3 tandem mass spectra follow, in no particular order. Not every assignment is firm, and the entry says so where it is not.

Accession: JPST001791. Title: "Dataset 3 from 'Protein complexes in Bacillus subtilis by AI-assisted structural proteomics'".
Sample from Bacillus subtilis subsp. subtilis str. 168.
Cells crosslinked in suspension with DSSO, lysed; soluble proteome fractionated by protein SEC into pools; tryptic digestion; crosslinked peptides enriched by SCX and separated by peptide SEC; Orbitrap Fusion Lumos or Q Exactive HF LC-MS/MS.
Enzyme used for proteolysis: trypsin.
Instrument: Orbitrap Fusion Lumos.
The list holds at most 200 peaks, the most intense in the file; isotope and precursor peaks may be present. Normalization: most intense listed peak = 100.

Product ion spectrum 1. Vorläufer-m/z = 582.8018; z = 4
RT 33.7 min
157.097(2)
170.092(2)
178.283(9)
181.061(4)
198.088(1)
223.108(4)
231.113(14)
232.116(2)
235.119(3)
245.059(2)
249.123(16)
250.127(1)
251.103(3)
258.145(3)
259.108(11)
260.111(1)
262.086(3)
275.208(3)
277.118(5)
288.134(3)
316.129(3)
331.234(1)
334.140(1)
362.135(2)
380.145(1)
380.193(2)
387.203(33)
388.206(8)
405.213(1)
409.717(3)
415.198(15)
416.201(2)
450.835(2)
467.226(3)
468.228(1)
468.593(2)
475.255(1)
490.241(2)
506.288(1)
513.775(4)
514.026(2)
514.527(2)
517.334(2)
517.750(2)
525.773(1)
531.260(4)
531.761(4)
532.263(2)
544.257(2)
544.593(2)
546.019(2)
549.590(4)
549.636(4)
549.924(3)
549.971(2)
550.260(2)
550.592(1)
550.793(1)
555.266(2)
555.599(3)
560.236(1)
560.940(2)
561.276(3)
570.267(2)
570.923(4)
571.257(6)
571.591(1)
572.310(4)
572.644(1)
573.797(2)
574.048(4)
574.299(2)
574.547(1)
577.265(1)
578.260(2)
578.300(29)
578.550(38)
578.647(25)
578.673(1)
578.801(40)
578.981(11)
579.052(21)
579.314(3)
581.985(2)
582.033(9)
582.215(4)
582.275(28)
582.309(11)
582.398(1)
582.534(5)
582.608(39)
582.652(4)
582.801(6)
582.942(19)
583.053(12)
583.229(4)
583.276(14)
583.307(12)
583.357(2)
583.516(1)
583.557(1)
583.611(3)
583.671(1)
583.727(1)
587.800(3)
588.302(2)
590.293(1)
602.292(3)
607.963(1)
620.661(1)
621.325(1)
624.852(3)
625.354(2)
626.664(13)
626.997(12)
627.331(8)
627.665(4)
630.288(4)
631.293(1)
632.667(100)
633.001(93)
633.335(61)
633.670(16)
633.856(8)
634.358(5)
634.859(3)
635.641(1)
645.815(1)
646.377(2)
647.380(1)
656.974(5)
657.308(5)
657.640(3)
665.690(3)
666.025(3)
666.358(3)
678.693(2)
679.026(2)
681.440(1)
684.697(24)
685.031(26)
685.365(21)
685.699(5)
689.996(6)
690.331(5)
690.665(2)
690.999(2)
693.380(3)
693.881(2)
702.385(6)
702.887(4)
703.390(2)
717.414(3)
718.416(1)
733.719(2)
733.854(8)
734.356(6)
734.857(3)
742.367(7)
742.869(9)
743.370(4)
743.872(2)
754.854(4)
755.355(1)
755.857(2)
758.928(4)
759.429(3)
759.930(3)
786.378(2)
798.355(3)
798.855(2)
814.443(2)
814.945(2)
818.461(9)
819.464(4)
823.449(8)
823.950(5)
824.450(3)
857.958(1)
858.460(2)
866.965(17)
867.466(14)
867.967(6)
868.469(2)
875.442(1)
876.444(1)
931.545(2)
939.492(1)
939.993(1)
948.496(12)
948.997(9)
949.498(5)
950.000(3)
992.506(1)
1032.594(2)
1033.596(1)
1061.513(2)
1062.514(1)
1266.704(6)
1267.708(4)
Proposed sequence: EFGVYSELHPHTLTAEEIKK
P(correct): 99%
Chemical formula: C106H162N26O33; Monoisotopic mass: 2327.1798 Da; Bonds covered: 16 of 19; Neutral mass: 2327.178 Da; Residues whose order the peaks leave open: P10-H11, E17-I18
Identified fragments: 157.10 (internal GV), 223.11 (internal YS-CO), 235.12 (internal HP), 249.12 (a2), 250.13 (a2 isotope), 251.10 (internal YS), 259.11 (b2-H2O), 260.11 (b2-H2O isotope), 275.21 (y2), 277.12 (b2), 316.13 (b3-H2O), 334.14 (b3), 362.14 (internal YSE-H2O), 380.15 (internal YSE), 380.19 (internal ELH), 415.20 (b4-H2O), 416.20 (b4-H2O isotope), 467.23 (internal FGVY), 468.23 (internal FGVY isotope), 468.59 (y12³⁺), 506.29 (y13³⁺), 513.78 (y18⁴⁺), 514.03 (y18⁴⁺ isotope), 517.33 (y4), 578.26 (b5-H2O), 578.30 (precursor-H2O⁴⁺), 578.55 (precursor-NH3⁴⁺), 578.80 (precursor-NH3⁴⁺ isotope), 579.05 (precursor-NH3⁴⁺ 2nd isotope), 582.80 (precursor⁴⁺), 583.05 (precursor⁴⁺ isotope), 583.31 (precursor⁴⁺ 2nd isotope), 583.56 (precursor⁴⁺ 3rd isotope), 624.85 (y11-H2O²⁺), 625.35 (y11-H2O²⁺ isotope), 632.67 (y16³⁺), 633.00 (y16³⁺ isotope), 633.34 (y16³⁺ 2nd isotope), 633.67 (y16³⁺ 3rd isotope), 633.86 (y11²⁺), 634.36 (y11²⁺ isotope), 634.86 (y11²⁺ 2nd isotope), 646.38 (y5), 647.38 (y5 isotope), 665.69 (y17³⁺), 666.03 (y17³⁺ isotope), 666.36 (y17³⁺ 2nd isotope), 684.70 (y18³⁺), 685.03 (y18³⁺ isotope), 685.37 (y18³⁺ 2nd isotope), 685.70 (y18³⁺ 3rd isotope), 693.38 (y12-H2O²⁺), 693.88 (y12-H2O²⁺ isotope), 702.39 (y12²⁺), 702.89 (y12²⁺ isotope), 703.39 (y12²⁺ 2nd isotope), 717.41 (y6), 718.42 (y6 isotope), 733.72 (y19³⁺), 758.93 (y13²⁺), 759.43 (y13²⁺ isotope), 759.93 (y13²⁺ 2nd isotope), 814.44 (y14-H2O²⁺), 814.95 (y14-H2O²⁺ isotope), 818.46 (y7), 819.46 (y7 isotope), 823.45 (y14²⁺), 823.95 (y14²⁺ isotope), 824.45 (y14²⁺ 2nd isotope), 857.96 (y15-H2O²⁺), 858.46 (y15-NH3²⁺), 866.97 (y15²⁺), 867.47 (y15²⁺ isotope), 867.97 (y15²⁺ 2nd isotope), 868.47 (y15²⁺ 3rd isotope), 931.55 (y8), 939.49 (y16-H2O²⁺), 939.99 (y16-H2O²⁺ isotope), 948.50 (y16²⁺), 949.00 (y16²⁺ isotope), 949.50 (y16²⁺ 2nd isotope), 950.00 (y16²⁺ 3rd isotope), 1032.59 (y9), 1033.60 (y9 isotope), 1266.70 (y11), 1267.71 (y11 isotope)

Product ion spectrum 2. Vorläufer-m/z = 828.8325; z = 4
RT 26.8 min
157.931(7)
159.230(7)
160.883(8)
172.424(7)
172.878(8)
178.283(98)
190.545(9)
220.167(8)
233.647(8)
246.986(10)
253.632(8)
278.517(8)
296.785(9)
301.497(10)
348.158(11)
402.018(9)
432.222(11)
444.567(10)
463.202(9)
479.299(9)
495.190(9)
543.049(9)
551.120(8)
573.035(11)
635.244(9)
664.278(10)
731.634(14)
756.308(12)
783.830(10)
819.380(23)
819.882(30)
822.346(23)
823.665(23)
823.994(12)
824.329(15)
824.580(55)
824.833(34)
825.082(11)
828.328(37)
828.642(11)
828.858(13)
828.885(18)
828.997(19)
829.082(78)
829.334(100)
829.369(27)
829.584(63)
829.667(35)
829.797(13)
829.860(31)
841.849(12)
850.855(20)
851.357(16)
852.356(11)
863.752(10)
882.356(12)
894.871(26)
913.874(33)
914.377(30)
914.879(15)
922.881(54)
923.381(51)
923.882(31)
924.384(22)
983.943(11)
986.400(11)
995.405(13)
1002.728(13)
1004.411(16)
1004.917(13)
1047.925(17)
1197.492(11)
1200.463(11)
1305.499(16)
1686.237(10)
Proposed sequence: GSYGSGGSSYGSGGGSYGSGGGGGGHGSYGSGSSSGGYR
P(correct): 60%
Other candidates: something unlisted (40%)
Neutral mass: 3311.301 Da
Identified fragments: 348.16 (y7-H2O²⁺), 635.24 (b8-H2O), 822.35 (y19²⁺), 824.58 (precursor-NH3⁴⁺), 824.83 (precursor-NH3⁴⁺ isotope), 825.08 (precursor-NH3⁴⁺ 2nd isotope), 841.85 (y20-H2O²⁺), 850.86 (y20²⁺), 851.36 (y20²⁺ isotope), 913.87 (y22-H2O²⁺), 914.38 (y22-H2O²⁺ isotope), 914.88 (y22-H2O²⁺ 2nd isotope), 922.88 (y22²⁺), 923.38 (y22²⁺ isotope), 923.88 (y22²⁺ 2nd isotope), 924.38 (y22²⁺ 3rd isotope), 995.41 (y23-H2O²⁺), 1004.41 (y23²⁺), 1004.92 (y23²⁺ isotope), 1047.93 (y24²⁺), 1200.46 (b15-H2O), 1305.50 (b16)

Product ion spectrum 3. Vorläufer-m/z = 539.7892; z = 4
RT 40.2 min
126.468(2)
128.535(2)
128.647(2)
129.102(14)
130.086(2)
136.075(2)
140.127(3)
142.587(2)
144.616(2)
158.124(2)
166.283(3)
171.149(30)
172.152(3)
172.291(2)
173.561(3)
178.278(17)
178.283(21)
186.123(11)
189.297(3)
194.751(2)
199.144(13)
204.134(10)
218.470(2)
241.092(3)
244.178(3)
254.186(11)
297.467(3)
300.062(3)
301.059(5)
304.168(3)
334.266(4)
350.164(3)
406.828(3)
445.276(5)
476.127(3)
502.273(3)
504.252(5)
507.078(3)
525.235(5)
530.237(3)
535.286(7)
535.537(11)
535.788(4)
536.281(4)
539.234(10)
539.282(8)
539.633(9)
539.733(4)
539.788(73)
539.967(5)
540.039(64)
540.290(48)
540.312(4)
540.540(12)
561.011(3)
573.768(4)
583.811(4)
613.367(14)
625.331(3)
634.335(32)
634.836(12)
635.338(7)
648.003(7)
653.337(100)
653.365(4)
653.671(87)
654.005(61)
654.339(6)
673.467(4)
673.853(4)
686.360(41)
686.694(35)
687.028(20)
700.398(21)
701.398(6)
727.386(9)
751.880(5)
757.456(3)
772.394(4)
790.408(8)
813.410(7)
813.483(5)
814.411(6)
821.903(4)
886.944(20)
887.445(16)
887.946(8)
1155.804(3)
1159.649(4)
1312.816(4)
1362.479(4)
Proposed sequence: VVGKFGDSVTTDHISPAGAIGK
P(correct): 99%
Chemical formula: C95H154N26O31; Monoisotopic mass: 2155.1273 Da; Bonds covered: 13 of 21; Neutral mass: 2155.128 Da; Residues whose order the peaks leave open: G3-K4, G6-D7, T11-H13, P16-A17, G18-I20, G21-K22
Identified fragments: 129.10 (y1-H2O), 130.09 (y1-NH3), 171.15 (a2), 172.15 (a2 isotope), 186.12 (y2-H2O), 199.14 (b2), 204.13 (y2), 445.28 (y5), 535.29 (precursor-H2O⁴⁺), 535.54 (precursor-NH3⁴⁺), 535.79 (precursor-NH3⁴⁺ isotope), 539.79 (precursor⁴⁺), 540.04 (precursor⁴⁺ isotope), 540.29 (precursor⁴⁺ 2nd isotope), 540.54 (precursor⁴⁺ 3rd isotope), 583.81 (y12²⁺), 613.37 (y7), 625.33 (y13-H2O²⁺), 634.34 (y13²⁺), 634.84 (y13²⁺ isotope), 635.34 (y13²⁺ 2nd isotope), 653.34 (y20³⁺), 653.67 (y20³⁺ isotope), 654.01 (y20³⁺ 2nd isotope), 654.34 (y20³⁺ 3rd isotope), 686.36 (y21³⁺), 686.69 (y21³⁺ isotope), 687.03 (y21³⁺ 2nd isotope), 700.40 (y8), 701.40 (y8 isotope), 727.39 (y15²⁺), 772.39 (b15²⁺), 790.41 (b8), 813.41 (y17²⁺), 813.48 (y9), 886.94 (y18²⁺), 887.45 (y18²⁺ isotope), 887.95 (y18²⁺ 2nd isotope)